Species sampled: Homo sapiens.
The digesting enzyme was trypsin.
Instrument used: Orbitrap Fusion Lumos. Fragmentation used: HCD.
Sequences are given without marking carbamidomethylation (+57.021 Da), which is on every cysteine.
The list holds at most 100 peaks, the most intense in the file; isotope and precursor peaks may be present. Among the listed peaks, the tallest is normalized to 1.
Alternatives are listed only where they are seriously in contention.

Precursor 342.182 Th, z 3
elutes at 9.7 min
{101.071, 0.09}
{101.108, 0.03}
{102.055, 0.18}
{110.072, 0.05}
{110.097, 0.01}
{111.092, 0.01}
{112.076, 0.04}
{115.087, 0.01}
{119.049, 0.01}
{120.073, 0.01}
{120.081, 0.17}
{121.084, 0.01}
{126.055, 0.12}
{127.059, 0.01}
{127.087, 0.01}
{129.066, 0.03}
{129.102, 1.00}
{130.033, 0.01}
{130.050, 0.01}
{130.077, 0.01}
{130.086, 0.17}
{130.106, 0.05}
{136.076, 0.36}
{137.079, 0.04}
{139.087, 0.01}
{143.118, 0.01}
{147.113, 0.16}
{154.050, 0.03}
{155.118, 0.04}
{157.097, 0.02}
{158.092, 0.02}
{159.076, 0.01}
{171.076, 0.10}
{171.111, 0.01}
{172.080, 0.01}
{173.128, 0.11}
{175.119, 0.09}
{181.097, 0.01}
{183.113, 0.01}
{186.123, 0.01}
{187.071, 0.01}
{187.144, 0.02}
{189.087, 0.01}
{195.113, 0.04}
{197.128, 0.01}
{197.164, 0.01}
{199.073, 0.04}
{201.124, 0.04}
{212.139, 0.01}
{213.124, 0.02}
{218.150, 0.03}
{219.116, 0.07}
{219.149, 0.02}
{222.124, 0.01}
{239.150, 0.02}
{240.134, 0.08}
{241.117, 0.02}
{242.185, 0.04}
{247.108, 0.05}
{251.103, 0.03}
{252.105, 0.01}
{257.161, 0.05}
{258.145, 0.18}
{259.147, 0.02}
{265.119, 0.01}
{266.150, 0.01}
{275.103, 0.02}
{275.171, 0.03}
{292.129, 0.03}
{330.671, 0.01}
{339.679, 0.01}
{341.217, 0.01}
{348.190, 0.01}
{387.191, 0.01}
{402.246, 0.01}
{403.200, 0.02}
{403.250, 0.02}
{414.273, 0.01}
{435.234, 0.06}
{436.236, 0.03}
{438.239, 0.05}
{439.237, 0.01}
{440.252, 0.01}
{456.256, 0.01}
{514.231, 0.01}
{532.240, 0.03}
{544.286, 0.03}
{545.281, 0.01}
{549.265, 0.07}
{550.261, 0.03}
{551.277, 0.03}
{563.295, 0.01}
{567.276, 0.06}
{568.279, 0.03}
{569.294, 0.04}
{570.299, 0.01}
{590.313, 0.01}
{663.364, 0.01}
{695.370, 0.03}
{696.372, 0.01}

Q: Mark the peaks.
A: {"147.113": "y(1)", "275.171": "y(2)", "438.239": "y(3)", "567.276": "y(4)", "695.370": "y(5)", "348.190": "y(5)^2+", "129.102": "y(1)-H2O", "130.086": "y(1)-NH3", "257.161": "y(2)-H2O", "258.145": "y(2)-NH3", "549.265": "y(4)-H2O", "339.679": "y(5)-NH3^2+", "199.073": "b(2)-H2O", "440.252": "b(4)-H2O", "569.294": "b(5)-H2O", "102.055": "a(1)", "189.087": "a(2)", "101.071": "imm Q", "101.108": "imm K", "136.076": "imm Y", "137.079": "imm Y 13C", "259.147": "y(2)-NH3 13C", "568.279": "y(4) 13C", "570.299": "b(5)-H2O 13C", "696.372": "y(5) 13C"}

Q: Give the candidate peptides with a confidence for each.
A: ESLKEYQK
How sure: 99%

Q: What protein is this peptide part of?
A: Nuclear pore complex protein Nup155 (NUP155, O75694), residues 899 to 906.

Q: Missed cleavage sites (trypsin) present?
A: missed=1; after K4.